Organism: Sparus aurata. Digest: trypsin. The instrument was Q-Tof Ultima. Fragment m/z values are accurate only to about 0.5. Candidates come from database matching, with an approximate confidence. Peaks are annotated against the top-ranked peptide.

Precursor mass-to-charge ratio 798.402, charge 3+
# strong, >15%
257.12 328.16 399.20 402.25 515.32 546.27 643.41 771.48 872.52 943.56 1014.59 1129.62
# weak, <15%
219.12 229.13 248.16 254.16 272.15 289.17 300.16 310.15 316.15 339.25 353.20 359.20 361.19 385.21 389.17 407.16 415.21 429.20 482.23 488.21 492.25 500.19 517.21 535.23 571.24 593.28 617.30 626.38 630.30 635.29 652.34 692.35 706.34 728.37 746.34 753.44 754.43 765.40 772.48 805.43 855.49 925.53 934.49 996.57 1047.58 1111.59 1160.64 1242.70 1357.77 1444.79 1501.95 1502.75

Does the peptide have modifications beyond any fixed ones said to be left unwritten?
Yes, the peptide is modified: dimethylation on the N-terminus.

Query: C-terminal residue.
R, arginine.

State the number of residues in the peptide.
Residues: 22.

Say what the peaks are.
y2 289.17; y3 402.25; y4 515.32; y5 643.41; y6 771.48; y7 872.52; y8 943.56; y9 1014.59; y10 1129.62; y11 1242.70; y12 1357.77; y13 1444.79; b2 257.12; b3 328.16; b4 399.20; b5 546.27; b6 617.30; y2-17 272.15; y3-17 385.21; y5-17 626.38; y6-18 753.44; y7-17 855.49; y8-18 925.53; y10-18 1111.59; b3-18 310.15; b7-17 728.37; a2 229.13; a3 300.16; b19^2 or y9-18 996.57; y6 iso1 772.48

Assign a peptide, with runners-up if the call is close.
[Dimethyl]-EVAAFAQFGSDLDAATQQLLNR [fairly high, 90%]

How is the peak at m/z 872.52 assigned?
m/z: 872.52 | Ion: y7 | Description: the last 7 residues (TQQLLNR), charge 1+

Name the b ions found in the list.
b2, b3, b4, b5 and b6.